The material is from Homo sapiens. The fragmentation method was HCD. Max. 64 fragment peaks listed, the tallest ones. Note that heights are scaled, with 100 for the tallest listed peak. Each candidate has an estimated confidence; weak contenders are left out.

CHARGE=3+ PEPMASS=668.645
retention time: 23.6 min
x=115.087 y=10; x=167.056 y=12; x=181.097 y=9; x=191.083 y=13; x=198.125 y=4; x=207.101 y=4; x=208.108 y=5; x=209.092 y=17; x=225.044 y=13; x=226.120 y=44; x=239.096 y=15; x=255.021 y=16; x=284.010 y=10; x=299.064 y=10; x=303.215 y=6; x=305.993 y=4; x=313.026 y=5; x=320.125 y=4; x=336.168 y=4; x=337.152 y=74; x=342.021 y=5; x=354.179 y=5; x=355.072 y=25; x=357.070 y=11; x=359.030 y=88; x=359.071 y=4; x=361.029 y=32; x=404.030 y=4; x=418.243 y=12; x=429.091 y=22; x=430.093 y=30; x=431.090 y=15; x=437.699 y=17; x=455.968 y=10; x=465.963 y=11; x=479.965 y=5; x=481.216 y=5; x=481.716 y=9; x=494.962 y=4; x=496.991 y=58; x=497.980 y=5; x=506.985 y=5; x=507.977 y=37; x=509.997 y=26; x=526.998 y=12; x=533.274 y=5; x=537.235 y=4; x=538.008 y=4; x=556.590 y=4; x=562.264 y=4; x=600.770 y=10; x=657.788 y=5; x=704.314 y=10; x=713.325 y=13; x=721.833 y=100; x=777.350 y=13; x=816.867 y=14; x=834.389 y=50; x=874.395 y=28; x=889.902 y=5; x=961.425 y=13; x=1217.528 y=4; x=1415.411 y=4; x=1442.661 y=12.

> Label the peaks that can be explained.
303.215 = y2+ +RK; 418.243 = y3+ +D; 533.274 = y4+ +D; 874.395 = y7+ +PED; 437.699 = y7++; 961.425 = y8+ +S; 481.216 = y8++; 1442.661 = y12+; 721.833 = y12++; 834.389 = y14++ +PQ; 209.092 = b2+ +[-17.0265]-QP; 337.152 = b3+ +Q; 562.264 = b5+ +PQ; 713.325 = y12-NH3++; 889.902 = y15-NH3++; 191.083 = b2-H2O+; 320.125 = b3-NH3+; 181.097 = a2+; 354.179 = int QPQ

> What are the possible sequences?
{"[-17.0265]-QPQPQPQQQSPEDDDRK": "confident"}

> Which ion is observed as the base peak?
Peak m/z 721.833 -> y12++: the last 12 residues (PQQQSPEDDDRK), charge 2+.

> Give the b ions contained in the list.
b2, b3 and b5.